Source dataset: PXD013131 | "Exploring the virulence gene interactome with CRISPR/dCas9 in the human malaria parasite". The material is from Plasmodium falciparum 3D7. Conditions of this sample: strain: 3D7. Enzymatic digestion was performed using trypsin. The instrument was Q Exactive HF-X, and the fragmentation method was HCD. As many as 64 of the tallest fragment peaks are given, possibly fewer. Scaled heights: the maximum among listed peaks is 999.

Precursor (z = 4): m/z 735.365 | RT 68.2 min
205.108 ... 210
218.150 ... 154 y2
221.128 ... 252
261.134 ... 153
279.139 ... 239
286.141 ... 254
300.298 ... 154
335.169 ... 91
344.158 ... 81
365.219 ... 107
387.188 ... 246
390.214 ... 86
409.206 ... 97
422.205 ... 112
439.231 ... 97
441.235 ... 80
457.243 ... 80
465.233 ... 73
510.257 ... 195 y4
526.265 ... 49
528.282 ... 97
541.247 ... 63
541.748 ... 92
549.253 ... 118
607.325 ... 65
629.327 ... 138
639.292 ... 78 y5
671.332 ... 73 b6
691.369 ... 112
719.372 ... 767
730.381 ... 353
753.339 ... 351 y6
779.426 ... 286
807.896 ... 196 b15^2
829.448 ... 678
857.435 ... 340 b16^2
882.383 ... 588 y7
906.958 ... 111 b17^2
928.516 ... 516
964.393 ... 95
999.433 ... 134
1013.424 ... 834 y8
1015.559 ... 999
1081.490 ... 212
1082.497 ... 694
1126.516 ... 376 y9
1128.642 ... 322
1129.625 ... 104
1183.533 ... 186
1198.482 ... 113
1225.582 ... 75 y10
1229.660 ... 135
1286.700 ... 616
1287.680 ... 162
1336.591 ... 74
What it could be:
1. ADLKNEDNSSKELIGVVIMENEYEAK, highly likely, 90%
Modified residues: none
Chemical formula: C125H204N32O47S
Monoisotopic mass: 2937.4277 Da
Intensity explained: 26%
Backbone bonds with an ion: 10 of 25
Protein's organism: Plasmodium falciparum
Measured neutral mass: 2937.431 Da